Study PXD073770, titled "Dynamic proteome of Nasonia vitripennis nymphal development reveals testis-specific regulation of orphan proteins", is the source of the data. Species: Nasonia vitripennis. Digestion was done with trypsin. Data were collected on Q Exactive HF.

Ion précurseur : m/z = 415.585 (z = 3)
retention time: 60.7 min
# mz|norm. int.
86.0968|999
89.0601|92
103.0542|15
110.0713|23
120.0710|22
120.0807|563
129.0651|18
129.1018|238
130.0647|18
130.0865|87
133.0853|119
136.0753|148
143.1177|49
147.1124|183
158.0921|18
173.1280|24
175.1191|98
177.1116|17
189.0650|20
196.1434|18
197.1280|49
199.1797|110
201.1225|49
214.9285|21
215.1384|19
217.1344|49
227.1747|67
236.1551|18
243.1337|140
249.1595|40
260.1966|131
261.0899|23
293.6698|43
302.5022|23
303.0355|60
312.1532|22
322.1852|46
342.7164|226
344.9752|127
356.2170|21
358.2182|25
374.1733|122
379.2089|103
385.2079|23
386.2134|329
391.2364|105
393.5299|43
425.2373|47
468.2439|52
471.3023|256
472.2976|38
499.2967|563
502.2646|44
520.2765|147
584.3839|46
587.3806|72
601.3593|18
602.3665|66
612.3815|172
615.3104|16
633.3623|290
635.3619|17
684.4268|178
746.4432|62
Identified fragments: y1 (147.1124) | y2 (260.1966) | y3 (391.2364) | y4 (520.2765) | y5 (633.3623) | y6 (746.4432) | b4 (386.2134) | b5 (499.2967) | b6 (612.3815) | y1-H2O (129.1018) | y1-NH3 (130.0865) | y4-H2O (502.2646) | a4 (358.2182) | a5 (471.3023) | a6 (584.3839) | internal II-CO (199.1797) | internal LE-CO (215.1384) | internal II (227.1747) | internal LE (243.1337) | internal EM (261.0899) | internal ILE (356.2170) | internal LEM (374.1733) | immonium L/I (86.0968)
Best candidate: RATGIILEMIK (confidence 0.99)
Mods: none | Formula: C55H101N15O15S | Calculated monoisotopic mass: 1243.7322 Da | Bond coverage: 7 of 10 | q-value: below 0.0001 | Protein's organism: Nasonia vitripennis | Precursor neutral mass: 1243.733 Da | Order taken from the database: R1-G4